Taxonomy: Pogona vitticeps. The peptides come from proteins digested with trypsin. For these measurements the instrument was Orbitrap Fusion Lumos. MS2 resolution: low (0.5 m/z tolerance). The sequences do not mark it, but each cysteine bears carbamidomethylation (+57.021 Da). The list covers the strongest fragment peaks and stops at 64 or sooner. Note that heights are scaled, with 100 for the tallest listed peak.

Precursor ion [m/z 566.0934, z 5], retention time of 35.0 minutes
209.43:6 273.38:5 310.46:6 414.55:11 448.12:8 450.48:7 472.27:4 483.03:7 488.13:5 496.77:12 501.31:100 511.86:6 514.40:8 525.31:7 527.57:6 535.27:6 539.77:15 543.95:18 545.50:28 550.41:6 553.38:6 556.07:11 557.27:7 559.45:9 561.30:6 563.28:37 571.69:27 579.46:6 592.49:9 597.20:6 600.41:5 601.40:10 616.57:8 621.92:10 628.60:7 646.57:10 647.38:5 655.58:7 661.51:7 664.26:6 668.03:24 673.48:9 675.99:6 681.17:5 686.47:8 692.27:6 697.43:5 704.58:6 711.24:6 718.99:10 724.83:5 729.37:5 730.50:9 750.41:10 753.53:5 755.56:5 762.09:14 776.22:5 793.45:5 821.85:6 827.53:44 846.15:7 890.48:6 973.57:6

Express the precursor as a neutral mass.
Computed: 2825.431 Da. Method: (m/z − 1.00728) × 5.

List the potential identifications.
HAQLESSHHPRQPGKPPDPGQPTLSK (prob. 0.99)

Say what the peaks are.
827.53 [y_8]; 545.50 [y_5]; 414.55 [y_8++]; 718.99 [b_20+++]; 750.41 [y_21+++]; 646.57 [y_18+++]; 673.48 [y_6]; 730.50 [y_7]; 846.15 [b_15++]; 661.51 [y_13++]; 890.48 [b_8]; 579.46 [b_5]

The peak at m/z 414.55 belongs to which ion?
Ion: y_8++. m/z: 414.55. Corresponds to the last 8 residues (PGQPTLSK), charge 2+.

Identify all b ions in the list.
b5, b8, b15 and b20.

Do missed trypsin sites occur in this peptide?
1 (after R11).